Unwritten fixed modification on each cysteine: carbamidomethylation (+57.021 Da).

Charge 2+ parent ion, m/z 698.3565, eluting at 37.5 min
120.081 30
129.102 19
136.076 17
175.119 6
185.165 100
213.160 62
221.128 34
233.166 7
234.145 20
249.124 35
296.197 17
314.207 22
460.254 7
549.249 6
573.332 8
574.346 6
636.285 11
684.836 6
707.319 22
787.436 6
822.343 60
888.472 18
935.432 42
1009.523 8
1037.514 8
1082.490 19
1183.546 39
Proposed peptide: IVTFIDASADESK
Certainty: confident
Mods: none
Molecular formula: C61H98N14O23
Calculated monoisotopic mass: 1394.6929 Da
Error: +4.0 ppm
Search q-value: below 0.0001
Organism: Caulobacter vibrioides
Measured neutral mass: 1394.698 Da
Order taken from the database: I1-V2, A9-E11, S12-K13
Ion assignments: y2 (234.145), y5 (549.249), y6 (636.285), y7 (707.319), y8 (822.343), y9 (935.432), y10 (1082.490), y11 (1183.546), b2 (213.160), b3 (314.207), y1-H2O (129.102), b3-H2O (296.197), a2 (185.165), int. TF-CO (221.128), int. TF (249.124), Imm-F (120.081)

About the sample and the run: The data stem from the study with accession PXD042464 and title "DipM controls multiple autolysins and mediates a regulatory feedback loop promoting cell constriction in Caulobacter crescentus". Sample from Caulobacter vibrioides. Sample details: strain: NA1000 derivative; material: cells; extract: anti-FLAG co-immunoprecipitation after formaldehyde crosslinking. Proteins were proteolysed with trypsin. The fragmentation method was HCD, and the measurements were made on Q Exactive Plus.